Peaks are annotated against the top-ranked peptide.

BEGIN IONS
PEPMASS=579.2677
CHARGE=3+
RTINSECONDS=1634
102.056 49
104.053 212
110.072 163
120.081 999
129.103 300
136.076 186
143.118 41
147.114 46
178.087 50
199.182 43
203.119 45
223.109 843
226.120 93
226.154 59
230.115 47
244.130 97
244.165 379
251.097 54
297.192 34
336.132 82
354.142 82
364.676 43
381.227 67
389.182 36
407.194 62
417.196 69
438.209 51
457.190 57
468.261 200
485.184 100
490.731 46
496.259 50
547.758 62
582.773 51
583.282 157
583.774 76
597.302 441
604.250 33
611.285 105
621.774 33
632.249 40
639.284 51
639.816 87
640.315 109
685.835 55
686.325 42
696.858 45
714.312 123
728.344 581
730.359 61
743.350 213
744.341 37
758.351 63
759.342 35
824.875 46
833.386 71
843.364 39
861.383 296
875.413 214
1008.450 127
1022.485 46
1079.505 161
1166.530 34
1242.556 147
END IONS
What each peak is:
| m/z | ion |
|---|---|
| 102.056 | imm(E) |
| 104.053 | imm(M) |
| 110.072 | imm(H) |
| 120.081 | imm(F) |
| 129.103 | y1-18 |
| 136.076 | imm(Y) |
| 147.114 | y1 |
| 223.109 | a2 |
| 226.120 | y4-17^2 |
| 226.154 | y2-18 |
| 244.130 | int. DK |
| 244.165 | y2 |
| 336.132 | int. ESH-18 |
| 354.142 | int. ESH |
| 364.676 | y6^2 |
| 381.227 | y3 |
| 407.194 | int. YDK |
| 438.209 | y7^2 |
| 468.261 | y4 |
| 485.184 | int. MESH |
| 496.259 | int. KYGF |
| 597.302 | y5 |
| 639.284 | b5-18 |
| 685.835 | y11^2 |
| 714.312 | b6 |
| 728.344 | y6 |
| 743.350 | y12^2 |
| 824.875 | y13^2 |
| 833.386 | a7 |
| 843.364 | b7-18 |
| 861.383 | b7 |
| 875.413 | y7 |
| 1008.450 | b8 |
| 1022.485 | y8 |
| 1079.505 | y9 |
Putative IDs: {"SYDKYGFFMESHPK": "confident, 99%"}
Mods: none | Formula: C81H110N18O23S | Monoisotopic mass: 1734.7712 Da | Share of listed intensity explained: 79% | Cleavages seen: 12 of 13 | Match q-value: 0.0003 | Specificity: one end was not made by the enzyme | Residues the ladder does not order: K4-Y5

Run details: Conditions of this sample: material: cells; genotype: wild type; treatment: electron donor: methanol; dose: 20 mM; medium: sulfate basal medium with cobalt and vitamin B12; time: mid-exponential phase. Protein digestion was performed with trypsin. Tandem mass spectra were obtained on Orbitrap Exploris 480 by means of HCD fragmentation.